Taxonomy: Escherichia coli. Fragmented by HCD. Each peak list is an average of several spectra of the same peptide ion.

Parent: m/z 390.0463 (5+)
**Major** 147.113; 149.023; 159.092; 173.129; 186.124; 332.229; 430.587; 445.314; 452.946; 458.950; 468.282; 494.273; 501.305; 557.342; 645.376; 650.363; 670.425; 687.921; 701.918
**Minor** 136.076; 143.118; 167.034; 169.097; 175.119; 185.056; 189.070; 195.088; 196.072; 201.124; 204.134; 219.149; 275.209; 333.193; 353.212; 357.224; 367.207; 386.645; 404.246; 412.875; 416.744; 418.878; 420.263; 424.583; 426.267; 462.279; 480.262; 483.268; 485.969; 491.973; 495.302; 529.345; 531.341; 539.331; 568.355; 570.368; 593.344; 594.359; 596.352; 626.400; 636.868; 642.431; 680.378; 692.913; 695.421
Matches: {"SIRVTIHTARPGIVIGKK": "99%"}
Modifications: none
Calculated mass: 1945.1949 Da
Intensity explained: 51%
Protein: Small ribosomal subunit protein uS3 (rpsC, P0A7V3)
Residues: 63-80
Organism: Escherichia coli
Order not shown by the fragments: S1-I2, V4-T5, T8-G12
Assigned peaks: y1 = 147.113 | y2 = 275.209 | y3 = 332.229 | y4 = 445.314 | y11^2 = 570.368 | y12^3 = 426.267 | b2 = 201.124 | b3 = 357.224 | b5 = 557.342 | b6 = 670.425 | b7^2 = 404.246 | b12^2 = 645.376 | b12^3 = 430.587 | b13^2 = 701.918 | b13^3 = 468.282 | b14^3 = 501.305 | b5-H2O = 539.331 | b12-NH3^2 = 636.868 | b13-H2O^2 = 692.913 | a2 = 173.129 | a5 = 529.345 | a6 = 642.431 | p-NH3^5 = 386.645 | int. GK = 186.124